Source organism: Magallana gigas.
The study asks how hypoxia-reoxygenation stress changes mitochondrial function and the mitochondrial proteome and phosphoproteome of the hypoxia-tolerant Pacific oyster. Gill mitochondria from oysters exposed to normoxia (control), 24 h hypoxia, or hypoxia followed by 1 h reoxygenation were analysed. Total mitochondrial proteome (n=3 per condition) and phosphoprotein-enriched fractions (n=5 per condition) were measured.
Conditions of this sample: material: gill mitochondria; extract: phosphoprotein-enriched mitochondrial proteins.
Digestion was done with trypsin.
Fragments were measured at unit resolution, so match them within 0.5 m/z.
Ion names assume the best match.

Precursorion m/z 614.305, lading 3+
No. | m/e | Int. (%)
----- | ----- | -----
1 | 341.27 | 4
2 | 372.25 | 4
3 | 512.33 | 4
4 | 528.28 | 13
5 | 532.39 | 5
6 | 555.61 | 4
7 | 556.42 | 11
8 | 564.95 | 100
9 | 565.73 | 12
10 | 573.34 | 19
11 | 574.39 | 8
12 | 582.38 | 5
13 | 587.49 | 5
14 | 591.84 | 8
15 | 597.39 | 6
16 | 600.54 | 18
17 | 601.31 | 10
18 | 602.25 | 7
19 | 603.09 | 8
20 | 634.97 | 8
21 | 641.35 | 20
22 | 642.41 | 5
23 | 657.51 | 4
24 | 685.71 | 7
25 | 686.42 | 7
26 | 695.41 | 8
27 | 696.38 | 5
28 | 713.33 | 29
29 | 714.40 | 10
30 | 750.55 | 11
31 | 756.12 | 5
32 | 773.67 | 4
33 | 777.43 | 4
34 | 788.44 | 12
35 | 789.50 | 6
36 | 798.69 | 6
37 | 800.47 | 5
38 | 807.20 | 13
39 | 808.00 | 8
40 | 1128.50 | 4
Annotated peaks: 528.28 [y4], 641.35 [y5 +L], 788.44 [y6 +F], 1128.50 [y9 +PDQ], 564.95 [y9++], 750.55 [y12++ +EEI], 807.20 [y13++ +L], 713.33 [b6], 657.51 [b11++], 582.38 [b5-H2O], 695.41 [b6-H2O], 591.84 [b10-H2O++], 642.41 [y5 isotope], 714.40 [b6 isotope], 789.50 [y6 isotope]
Match: EVLEEIPDQFLSYMK, 99%
Modifications: none; Calculated monoisotopic mass: 1839.8965 Da; Explained intensity: 57%; Bond coverage: 6 of 14; Observed mass: 1839.893 Da